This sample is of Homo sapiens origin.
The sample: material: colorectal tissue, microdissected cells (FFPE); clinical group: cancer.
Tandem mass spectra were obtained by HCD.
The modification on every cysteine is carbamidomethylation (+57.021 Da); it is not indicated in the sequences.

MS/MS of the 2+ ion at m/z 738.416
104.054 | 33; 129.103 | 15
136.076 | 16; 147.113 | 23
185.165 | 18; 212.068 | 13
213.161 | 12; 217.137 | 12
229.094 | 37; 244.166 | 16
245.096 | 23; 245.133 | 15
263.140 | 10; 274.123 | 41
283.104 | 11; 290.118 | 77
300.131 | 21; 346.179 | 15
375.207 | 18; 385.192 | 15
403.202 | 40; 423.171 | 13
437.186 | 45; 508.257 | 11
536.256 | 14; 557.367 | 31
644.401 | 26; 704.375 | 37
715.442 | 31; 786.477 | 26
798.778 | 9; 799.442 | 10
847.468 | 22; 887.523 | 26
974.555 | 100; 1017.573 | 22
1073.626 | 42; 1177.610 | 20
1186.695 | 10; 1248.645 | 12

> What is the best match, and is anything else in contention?
SAMLVSTAASPSLIK
Match probability: 99%

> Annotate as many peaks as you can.
  104.054 M immonium
  129.103 y1-18
  147.113 y1
  185.165 int LV-28
  213.161 int LV
  217.137 int ML-28
  245.133 int ML
  290.118 b3
  375.207 a4
  385.192 b4-18
  403.202 b4
  557.367 y5
  644.401 y6
  715.442 y7
  786.477 y8
  887.523 y9
  974.555 y10
  1073.626 y11
Further peaks fit a co-eluting peptide: NNACGIANLASFPK (2+), giving b2 229.094, y2 244.166, b3 300.131, y8 847.468, y10 1017.573, y11 1177.610, y12 1248.645